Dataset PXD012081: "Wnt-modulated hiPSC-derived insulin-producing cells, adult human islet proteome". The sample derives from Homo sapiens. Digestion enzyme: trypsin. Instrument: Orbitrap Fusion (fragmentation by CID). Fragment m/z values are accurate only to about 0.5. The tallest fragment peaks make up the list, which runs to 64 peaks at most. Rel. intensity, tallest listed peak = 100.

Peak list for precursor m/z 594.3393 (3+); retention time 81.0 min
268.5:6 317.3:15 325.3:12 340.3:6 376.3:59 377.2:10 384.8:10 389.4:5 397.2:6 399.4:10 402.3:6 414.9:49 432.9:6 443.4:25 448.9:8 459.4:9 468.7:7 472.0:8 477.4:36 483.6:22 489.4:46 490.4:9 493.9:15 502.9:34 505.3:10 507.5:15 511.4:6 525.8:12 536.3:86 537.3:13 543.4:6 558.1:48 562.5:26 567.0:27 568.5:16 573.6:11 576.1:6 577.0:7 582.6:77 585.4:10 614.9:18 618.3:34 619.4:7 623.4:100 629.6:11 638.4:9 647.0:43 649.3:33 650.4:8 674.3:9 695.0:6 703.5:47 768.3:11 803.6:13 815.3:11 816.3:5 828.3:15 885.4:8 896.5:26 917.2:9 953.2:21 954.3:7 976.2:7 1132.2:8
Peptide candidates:
- [TMT6plex]-SPPPC[Carbamidomethyl]QGPIEIK[TMT6plex] [near certain, 99%]
Modified residues: a TMT 6/10/11-plex tag on the N-terminus, carbamidomethylation on C5 and a TMT 6/10/11-plex tag on K12
Elemental formula: C74[13C]8H135N17[15N]2O22S
Monoisotopic mass: 1779.9959 Da
Mass error: +0.1 ppm
Share of listed intensity explained: 44%
Protein match: Endothelin receptor type B (EDNRB, P24530)
Observed mass: 1779.996 Da
Cleavage: one end was not made by the enzyme
Residues whose order the peaks leave open: P4-C5
Interpreted peaks: y1 376.3, y2 489.4, y3 618.3, y5 2+ 414.9, y6 885.4, y6 2+ 443.4, y7 2+ 507.5, b1 317.3, b3 511.4, b5 768.3, b6 896.5, b6 2+ 448.9, b7 2+ 477.4, b8 2+ 525.8, b9 2+ 582.6, b10 2+ 647.0, b11 2+ 703.5, b9-H2O 2+ 573.6, y1 13C 377.2, y2 13C 490.4, y3 13C 619.4